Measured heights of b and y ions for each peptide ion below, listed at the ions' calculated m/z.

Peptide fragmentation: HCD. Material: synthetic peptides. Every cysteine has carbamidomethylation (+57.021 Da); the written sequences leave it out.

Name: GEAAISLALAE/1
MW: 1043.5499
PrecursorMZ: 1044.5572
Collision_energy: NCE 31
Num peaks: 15
148.060 49 y1
187.071 98 b2
219.098 147 y2
258.108 720 b3
329.146 999 b4
332.182 115 y3
403.219 65 y4
442.230 508 b5
516.303 33 y5
529.262 590 b6
603.335 33 y6
642.346 426 b7
713.383 737 b8
826.467 164 b9
897.504 33 b10

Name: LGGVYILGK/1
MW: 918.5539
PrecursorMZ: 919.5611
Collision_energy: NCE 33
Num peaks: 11
147.113 100 y1
171.113 40 b2
204.134 200 y2
228.134 110 b3
317.218 480 y3
327.203 370 b4
430.302 310 y4
490.266 999 b5
593.366 250 y5
603.350 500 b6
716.434 110 b7

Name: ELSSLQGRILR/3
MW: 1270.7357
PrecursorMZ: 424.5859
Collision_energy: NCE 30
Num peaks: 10
175.119 100 y1
243.134 20 b2
288.203 20 y2
307.708 90 y5++
371.738 280 y6++
401.287 10 y3
428.280 310 y7++
471.796 410 y8++
515.312 999 y9++
571.854 50 y10++

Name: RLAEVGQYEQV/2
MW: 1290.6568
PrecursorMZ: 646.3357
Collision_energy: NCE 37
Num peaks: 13
118.086 80 y1
246.145 90 y2
270.192 30 b2
313.685 60 b6++
341.230 50 b3
459.246 20 b8++
470.272 450 b4
569.341 320 b5
626.362 310 b6
754.421 999 b7
917.484 270 b8
1046.526 360 b9
1174.585 30 b10

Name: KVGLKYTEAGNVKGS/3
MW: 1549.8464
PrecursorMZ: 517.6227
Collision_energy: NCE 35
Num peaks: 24
106.050 176 y1
163.071 294 y2
228.171 411 b2
291.166 999 y3
390.235 176 y4
395.745 59 b7++
398.276 294 b4
460.266 118 b8++
495.785 59 b9++
504.278 118 y5
526.371 235 b5
561.299 529 y6
577.296 235 y11++
581.317 411 b11++
630.851 176 b12++
632.336 646 y7
662.349 529 y13++
689.434 59 b6
711.883 470 y14++
761.379 294 y8
862.427 294 y9
919.525 118 b8
1025.490 235 y10
1161.626 118 b11

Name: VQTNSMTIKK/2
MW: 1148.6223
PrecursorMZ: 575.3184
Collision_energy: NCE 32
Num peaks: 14
147.113 130 y1
228.134 410 b2
275.208 140 y2
329.182 50 b3
388.292 50 y3
461.755 40 y8++
489.340 60 y4
525.784 110 y9++
530.257 10 b5
620.380 60 y5
707.412 100 y6
821.455 210 y7
922.503 999 y8
1050.561 70 y9

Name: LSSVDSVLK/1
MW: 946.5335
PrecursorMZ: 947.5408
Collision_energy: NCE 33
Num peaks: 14
147.113 280 y1
201.123 120 b2
260.197 559 y2
288.155 180 b3
359.265 280 y3
387.224 210 b4
446.297 999 y4
502.251 460 b5
561.324 659 y5
589.283 300 b6
688.351 300 b7
747.425 280 y7
801.435 90 b8
834.457 210 y8

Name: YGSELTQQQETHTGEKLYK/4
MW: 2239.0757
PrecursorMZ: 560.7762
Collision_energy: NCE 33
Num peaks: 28
147.113 658 y1
221.092 609 b2
308.124 366 b3
310.176 999 y2
419.737 49 y7++
423.260 341 y3
437.167 926 b4
487.916 49 y12+++
488.267 341 y8++
530.602 73 y13+++
538.790 512 y9++
550.251 634 b5
551.355 244 y4
564.285 146 y14+++
603.312 585 y10++
651.298 171 b6
667.341 853 y11++
731.370 779 y12++
737.419 536 y6
779.357 244 b7
795.400 512 y13++
838.467 682 y7
845.923 682 y14++
902.465 244 y15++
975.526 317 y8
1076.573 292 y9
1205.616 171 y10
1333.675 97 y11

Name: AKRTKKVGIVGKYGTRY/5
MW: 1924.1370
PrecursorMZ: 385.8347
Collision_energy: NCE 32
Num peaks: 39
178.624 20 b3++
182.081 40 y1
200.139 20 b2
238.498 10 b6+++
248.629 10 y4++
271.520 50 b7+++
290.527 60 b8+++
293.195 30 b5++
315.171 70 y8+++
328.222 120 b9+++
330.161 70 y5++
338.182 60 y2
352.866 20 y9+++
356.240 40 b3
357.243 150 b6++
361.245 20 b10+++
380.252 10 b11+++
394.208 190 y6++
406.777 110 b7++
422.719 579 y7++
422.950 20 b12+++
435.288 290 b8++
439.230 120 y3
472.253 470 y8++
491.830 340 b9++
496.251 999 y4
528.795 20 y9++
541.364 50 b10++
557.306 90 y10++
569.875 50 b11++
585.383 60 b5
606.840 20 y11++
659.315 679 y5
713.478 40 b6
787.410 40 y6
812.547 20 b7
844.431 140 y7
869.568 10 b8
943.500 20 y8

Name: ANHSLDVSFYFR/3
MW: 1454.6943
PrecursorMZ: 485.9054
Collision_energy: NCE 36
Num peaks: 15
175.119 360 y1
243.129 20 y3++
316.663 20 y4++
319.648 30 b6++
322.187 270 y2
323.146 170 b3
410.178 170 b4
485.251 999 y3
523.262 60 b5
632.319 509 y4
638.289 410 b6
719.351 579 y5
737.358 50 b7
818.420 40 y6
824.390 10 b8